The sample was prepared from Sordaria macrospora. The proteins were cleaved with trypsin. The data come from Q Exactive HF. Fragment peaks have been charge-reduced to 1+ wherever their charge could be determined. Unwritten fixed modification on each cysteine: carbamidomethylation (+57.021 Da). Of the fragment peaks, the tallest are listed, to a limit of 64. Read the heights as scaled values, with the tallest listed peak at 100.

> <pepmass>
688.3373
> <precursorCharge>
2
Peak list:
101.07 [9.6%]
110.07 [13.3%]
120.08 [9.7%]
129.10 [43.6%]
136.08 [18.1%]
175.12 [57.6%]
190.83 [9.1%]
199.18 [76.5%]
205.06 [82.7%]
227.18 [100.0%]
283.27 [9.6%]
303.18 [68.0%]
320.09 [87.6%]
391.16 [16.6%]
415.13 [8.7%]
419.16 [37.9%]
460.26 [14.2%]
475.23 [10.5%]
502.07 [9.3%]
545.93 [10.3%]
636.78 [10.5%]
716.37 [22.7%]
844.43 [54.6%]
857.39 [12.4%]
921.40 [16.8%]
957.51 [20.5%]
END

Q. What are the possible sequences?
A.
1. M(+15.99)GDVIQLQGDQR: high, 99%

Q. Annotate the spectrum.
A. {"175.12": "y1", "303.18": "y2", "475.23": "y4", "716.37": "y6", "844.43": "y7", "957.51": "y8", "205.06": "b2", "320.09": "b3", "419.16": "b4", "391.16": "a4", "101.07": "imm(Q)"}

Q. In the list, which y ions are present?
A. y1, y2, y4, y6, y7 and y8.

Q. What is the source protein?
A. SUI1 domain-containing protein (SMACR_05425, A0A8S8ZEB6), residues 190 to 201.

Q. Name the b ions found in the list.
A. b2, b3 and b4.

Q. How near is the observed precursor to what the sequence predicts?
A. The computed m/z is 688.3354; the error is therefore +2.8 ppm.